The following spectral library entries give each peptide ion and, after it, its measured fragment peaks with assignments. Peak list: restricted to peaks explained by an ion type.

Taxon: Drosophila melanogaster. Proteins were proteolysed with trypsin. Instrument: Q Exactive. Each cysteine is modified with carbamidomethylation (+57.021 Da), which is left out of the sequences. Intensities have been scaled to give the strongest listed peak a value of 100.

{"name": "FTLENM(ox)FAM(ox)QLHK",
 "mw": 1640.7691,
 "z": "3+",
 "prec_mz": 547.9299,
 "peakList": [[102.055, 2, "imm E"], [110.072, 7, "imm H"], [120.081, 100, "imm F"], [129.102, 5, "y1-H2O"], [130.086, 4, "y1-NH3"], [147.112, 8, "y1"], [187.144, 12, "int. TL-CO"], [197.129, 2, "int. TL-H2O"], [215.140, 10, "int. TL"], [221.129, 32, "a2"], [231.113, 7, "b2-H2O"], [243.134, 4, "int. LE"], [249.123, 11, "b2"], [251.150, 1, "int. LH"], [262.085, 5, "int. NM(ox)"], [266.162, 6, "y2-H2O"], [284.171, 13, "y2"], [344.193, 3, "b3-H2O"], [357.176, 2, "int. LEN"], [397.255, 4, "y3"], [508.280, 1, "y4-NH3"], [525.312, 4, "y4"], [605.285, 2, "b5"], [608.350, 4, "y5-CH4SO"], [631.787, 1, "y10-H2O 2+"], [665.336, 2, "y11-CH4SO 2+"], [672.348, 8, "y5"], [679.390, 7, "y6-CH4SO"], [697.334, 2, "y11 2+"], [743.385, 12, "y6"], [752.324, 2, "b6"], [826.450, 7, "y7-CH4SO"], [890.449, 7, "y7"], [1263.560, 10, "y10-NH3"]]}
Posterior probability: 0.99